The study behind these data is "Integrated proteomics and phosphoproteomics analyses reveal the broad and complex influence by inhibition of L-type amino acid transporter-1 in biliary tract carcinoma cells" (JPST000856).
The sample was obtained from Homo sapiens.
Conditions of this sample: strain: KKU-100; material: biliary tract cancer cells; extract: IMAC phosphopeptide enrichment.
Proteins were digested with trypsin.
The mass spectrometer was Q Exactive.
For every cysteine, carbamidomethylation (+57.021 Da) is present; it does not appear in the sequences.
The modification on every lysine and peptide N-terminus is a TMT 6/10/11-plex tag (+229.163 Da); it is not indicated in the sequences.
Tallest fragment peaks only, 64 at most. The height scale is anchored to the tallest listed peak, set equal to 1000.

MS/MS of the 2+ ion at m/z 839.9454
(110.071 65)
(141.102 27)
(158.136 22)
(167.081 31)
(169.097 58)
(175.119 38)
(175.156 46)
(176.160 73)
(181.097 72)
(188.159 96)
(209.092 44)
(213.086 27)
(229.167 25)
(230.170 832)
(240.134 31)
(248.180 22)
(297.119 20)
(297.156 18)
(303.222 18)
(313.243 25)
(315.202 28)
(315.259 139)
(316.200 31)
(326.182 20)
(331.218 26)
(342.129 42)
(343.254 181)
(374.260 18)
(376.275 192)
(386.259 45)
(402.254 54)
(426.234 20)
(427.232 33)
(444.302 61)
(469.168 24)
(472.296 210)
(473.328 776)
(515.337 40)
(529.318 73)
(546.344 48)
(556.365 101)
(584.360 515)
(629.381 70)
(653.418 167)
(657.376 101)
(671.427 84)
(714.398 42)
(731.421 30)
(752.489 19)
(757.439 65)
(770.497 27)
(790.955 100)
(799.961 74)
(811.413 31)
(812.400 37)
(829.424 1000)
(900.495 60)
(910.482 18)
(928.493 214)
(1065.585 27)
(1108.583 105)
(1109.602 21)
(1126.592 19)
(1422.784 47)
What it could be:
1) LEGQGDVPT[+79.9663]PK (confidence 99%)
Calculated mass: 1677.8744 Da
Bonds covered: 9 of 10
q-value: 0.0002
Source protein: Protein SGT1 homolog (SUGT1, Q9Y2Z0)
Neutral mass: 1677.876 Da
Residues whose order the peaks leave open: P8-T9
Explained peaks: 230.170: whole tag | 315.259: a1 | 343.254: b1 | 376.275: y1 | 444.302: a2 | 472.296: b2 | 473.328: y2 | 529.318: b3 | 556.365: y3-H3PO4 | 629.381: a4 | 653.418: y4-H3PO4 | 657.376: b4 | 714.398: b5 | 752.489: y5-H3PO4 | 790.955: parent-H3PO4++ | 811.413: b6-H2O | 812.400: b6-NH3 | 829.424: b6 | 900.495: a7 | 910.482: b7-H2O | 928.493: b7 | 1108.583: b9-H3PO4